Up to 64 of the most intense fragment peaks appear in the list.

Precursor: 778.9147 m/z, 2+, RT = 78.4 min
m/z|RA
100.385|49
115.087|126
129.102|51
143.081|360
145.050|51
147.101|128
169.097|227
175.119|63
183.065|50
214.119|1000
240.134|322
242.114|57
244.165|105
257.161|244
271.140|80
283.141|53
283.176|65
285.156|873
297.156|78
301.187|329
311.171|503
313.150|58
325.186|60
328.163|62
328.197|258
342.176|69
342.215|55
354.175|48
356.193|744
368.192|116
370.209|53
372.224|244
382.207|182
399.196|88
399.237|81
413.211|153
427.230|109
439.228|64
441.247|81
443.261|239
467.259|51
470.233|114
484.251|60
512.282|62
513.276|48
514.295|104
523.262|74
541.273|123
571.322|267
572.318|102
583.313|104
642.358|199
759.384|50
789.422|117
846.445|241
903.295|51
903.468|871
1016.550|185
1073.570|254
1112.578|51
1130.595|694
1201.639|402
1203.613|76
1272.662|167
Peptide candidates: {"AAAAAAGGLGGFAGAAAGPK": "99%"}
Formula: C68H109N21O21
Calculated monoisotopic mass: 1555.8107 Da
Share of listed intensity explained: 73%
Bonds covered: 17 of 19
Measured neutral mass: 1555.815 Da
Order not shown by the fragments: P19-K20
Identified fragments: 115.09 [a2], 129.10 [y1-H2O], 143.08 [b2], 214.12 [b3], 244.17 [y2], 257.16 [a4], 271.14 [int AAAG], 283.18 [y3-H2O], 285.16 [b4], 297.16 [int AAGP], 301.19 [y3], 328.20 [a5], 356.19 [b5], 372.22 [y4], 399.24 [a6], 427.23 [b6], 443.26 [y5], 484.25 [b7], 513.28 [a8], 514.30 [y6], 523.26 [b8-H2O], 541.27 [b8], 571.32 [y7], 642.36 [y8], 789.42 [y9], 846.45 [y10], 903.47 [y11], 1016.55 [y12], 1073.57 [y13], 1130.60 [y14], 1201.64 [y15], 1272.66 [y16]

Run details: This sample is of Chlamydomonas reinhardtii origin. Cilia isolated by pH shock deciliation and sucrose gradient; RIPA lysis, acetone precipitation, reduction/alkylation, trypsin digestion in SDC; nano-LC C18 (EASY-nLC1200) on Q Exactive HF-X, DDA top 20 HCD; label-free quantification. Experimental condition: strain: 21gr (CC-1690, mt+); genotype: wild type; material: cilia. Proteins were subjected to digestion with trypsin. Frag. method: HCD.